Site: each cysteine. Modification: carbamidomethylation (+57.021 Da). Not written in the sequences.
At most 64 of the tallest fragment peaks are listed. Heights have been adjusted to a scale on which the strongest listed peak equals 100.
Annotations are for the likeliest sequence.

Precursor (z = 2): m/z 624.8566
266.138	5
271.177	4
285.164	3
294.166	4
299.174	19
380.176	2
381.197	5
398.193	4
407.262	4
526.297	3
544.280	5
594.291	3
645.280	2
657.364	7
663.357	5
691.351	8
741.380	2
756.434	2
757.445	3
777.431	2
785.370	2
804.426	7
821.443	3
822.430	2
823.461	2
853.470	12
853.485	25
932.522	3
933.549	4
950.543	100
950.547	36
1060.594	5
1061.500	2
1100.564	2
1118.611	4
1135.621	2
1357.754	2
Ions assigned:
  271.177 a3+
  299.174 b3+
  544.280 internal PPVSY
  657.364 y5+
  691.351 internal PPVSYF
  756.434 y6+
  853.485 y7+
  932.522 y8-H2O+
  950.543 y8+
  1060.594 y9-H2O+
  1135.621 y10+
Best hit: IGQPPVSYFLK, probability 99%
PTMs: none; Chemical formula: C61H93N13O15; Calculated mass: 1247.6914 Da; Matched intensity: 59%; Observed mass: 1247.699 Da; Residues the ladder does not order: G2-Q3, S7-K11

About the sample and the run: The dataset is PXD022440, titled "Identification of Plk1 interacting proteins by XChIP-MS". This sample is of Xenopus laevis origin. Recorded for this sample: material: chromatin immunoprecipitate from sperm nuclei replicated in egg extract; extract: formaldehyde cross-linked chromatin immunoprecipitation, in-gel tryptic digest. The protease here was trypsin. Source instrument: TripleTOF 4600.